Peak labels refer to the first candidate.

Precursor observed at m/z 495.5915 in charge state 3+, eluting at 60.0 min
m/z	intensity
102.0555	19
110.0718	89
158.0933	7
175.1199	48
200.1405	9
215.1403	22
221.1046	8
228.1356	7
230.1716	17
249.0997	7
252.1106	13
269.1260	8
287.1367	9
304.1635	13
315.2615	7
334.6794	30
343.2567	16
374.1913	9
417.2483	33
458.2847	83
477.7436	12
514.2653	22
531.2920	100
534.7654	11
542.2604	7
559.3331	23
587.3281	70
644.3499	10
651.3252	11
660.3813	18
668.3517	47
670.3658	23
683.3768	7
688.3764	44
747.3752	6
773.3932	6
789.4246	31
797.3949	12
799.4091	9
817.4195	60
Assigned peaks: 102.06 is imm. E; 110.07 is imm. H; 158.09 is y1-NH3; 175.12 is y1; 200.14 is internal NL-CO; 228.14 is internal NL; 230.17 is cleaved tag; 252.11 is internal HN; 287.14 is y2-NH3; 304.16 is y2; 315.26 is a1; 334.68 is y5^2; 343.26 is b1; 417.25 is y3; 458.28 is b2; 477.74 is b6^2; 514.27 is y4-NH3; 531.29 is y4; 534.77 is b7^2; 559.33 is a3; 587.33 is b3; 651.33 is y5-NH3; 660.38 is a4; 668.35 is y5; 670.37 is b4-H2O; 688.38 is b4; 789.42 is a5; 797.39 is y6; 799.41 is b5-H2O; 817.42 is b5
Match: [+229.1629]-LDETEHNLER (confidence 0.99)
Modified residues: a TMT 6/10/11-plex tag on the N-terminus; Theoretical neutral mass: 1483.7470 Da; Matched intensity: 91%; Bonds covered: 9 of 9; Organism: Desulfitobacterium hafniense; Measured neutral mass: 1483.753 Da; Stretches of unproven order: none

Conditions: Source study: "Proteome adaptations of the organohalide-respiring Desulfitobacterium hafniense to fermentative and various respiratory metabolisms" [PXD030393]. Species of origin: Desulfitobacterium hafniense DCB-2. Digestion of the proteins employed trypsin. Data were collected with HCD fragmentation on Orbitrap Fusion Lumos.